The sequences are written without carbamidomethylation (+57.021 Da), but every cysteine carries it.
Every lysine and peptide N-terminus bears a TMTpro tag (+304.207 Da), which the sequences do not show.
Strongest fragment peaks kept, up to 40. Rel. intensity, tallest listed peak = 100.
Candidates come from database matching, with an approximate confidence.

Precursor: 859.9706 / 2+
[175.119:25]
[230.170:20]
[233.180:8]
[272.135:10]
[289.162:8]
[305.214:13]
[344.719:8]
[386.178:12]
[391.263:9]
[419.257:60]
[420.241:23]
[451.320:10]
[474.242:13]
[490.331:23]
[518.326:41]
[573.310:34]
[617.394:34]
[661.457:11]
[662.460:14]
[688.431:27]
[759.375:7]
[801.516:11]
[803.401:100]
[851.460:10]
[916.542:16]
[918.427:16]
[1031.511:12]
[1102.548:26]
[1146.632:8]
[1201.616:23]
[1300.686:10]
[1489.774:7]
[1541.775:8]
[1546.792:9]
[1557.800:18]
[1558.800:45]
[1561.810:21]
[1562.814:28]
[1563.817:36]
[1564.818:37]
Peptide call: NVVALDTEVANNR (secure, 99%)
Chemical formula: C66[13C]7H124N20[15N]2O25
Calculated monoisotopic mass: 1717.9284 Da
Matched intensity: 63%
Backbone bonds with an ion: 10 of 12
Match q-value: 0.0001
Source protein: Low-density lipoprotein receptor (Ldlr, P35952)
Location: 429-441
Neutral mass: 1717.927 Da
Peak assignments: 175.119 -> y1, 289.162 -> y2, 474.242 -> y4, 573.310 -> y5, 803.401 -> y7, 918.427 -> y8, 1031.511 -> y9, 1102.548 -> y10, 1201.616 -> y11, 1300.686 -> y12, 419.257 -> b1, 518.326 -> b2, 617.394 -> b3, 688.431 -> b4, 801.516 -> b5, 916.542 -> b6, 1146.632 -> b8, 272.135 -> y2-NH3, 386.178 -> y3-NH3, 391.263 -> a1, 490.331 -> a2, 851.460 -> precursor-NH3++, 305.214 -> whole tag

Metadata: Material from Rattus norvegicus was analysed. Sample details: material: whole brain. Peptides were produced with trypsin as the protease. Instrument: Orbitrap Fusion (fragmentation by HCD).